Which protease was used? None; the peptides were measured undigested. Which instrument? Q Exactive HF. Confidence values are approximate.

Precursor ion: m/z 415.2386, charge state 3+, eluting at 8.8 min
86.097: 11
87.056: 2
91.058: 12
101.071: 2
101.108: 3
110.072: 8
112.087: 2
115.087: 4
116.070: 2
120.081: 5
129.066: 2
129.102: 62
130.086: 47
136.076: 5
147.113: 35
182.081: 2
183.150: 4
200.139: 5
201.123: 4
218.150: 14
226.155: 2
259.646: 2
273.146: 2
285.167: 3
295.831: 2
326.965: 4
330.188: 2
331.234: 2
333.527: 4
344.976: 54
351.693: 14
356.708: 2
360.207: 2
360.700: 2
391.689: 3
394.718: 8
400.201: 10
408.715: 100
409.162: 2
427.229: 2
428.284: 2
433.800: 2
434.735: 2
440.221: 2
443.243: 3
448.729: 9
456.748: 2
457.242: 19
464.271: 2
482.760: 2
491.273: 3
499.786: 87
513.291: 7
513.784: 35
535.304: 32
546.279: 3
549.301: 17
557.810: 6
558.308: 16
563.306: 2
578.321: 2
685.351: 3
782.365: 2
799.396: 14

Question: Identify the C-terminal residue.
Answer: It is lysine (K).

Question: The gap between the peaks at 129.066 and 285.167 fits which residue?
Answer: Observed 156.101, residue mass 156.101, matched to arginine (R).

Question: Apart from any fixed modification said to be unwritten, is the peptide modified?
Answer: None to report.

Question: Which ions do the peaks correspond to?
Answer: 147.113 -> y1, 218.150 -> y2, 331.234 -> y3, 428.284 -> y4, 129.066 -> b2, 285.167 -> b3, 546.279 -> b5, 351.693 -> b6^2+, 408.715 -> b7^2+, 457.242 -> b8^2+, 513.784 -> b9^2+, 549.301 -> b10^2+, 129.102 -> y1-H2O, 130.086 -> y1-NH3, 200.139 -> y2-H2O, 201.123 -> y2-NH3, 578.321 -> y10-NH3^2+, 685.351 -> b6-NH3, 799.396 -> b7-NH3, 400.201 -> b7-NH3^2+, 448.729 -> b8-NH3^2+, 101.071 -> a2, 86.097 -> imm. L/I, 87.056 -> imm. N, 101.108 -> imm. K, 112.087 -> imm. R-NH3, 120.081 -> imm. F

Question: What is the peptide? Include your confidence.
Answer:
1) AGRNFRNPLAK (99%)

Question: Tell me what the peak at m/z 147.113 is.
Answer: m/z 147.113 represents y1, namely the last residue (K), charge 1+.

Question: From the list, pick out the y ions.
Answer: y1, y2, y3 and y4.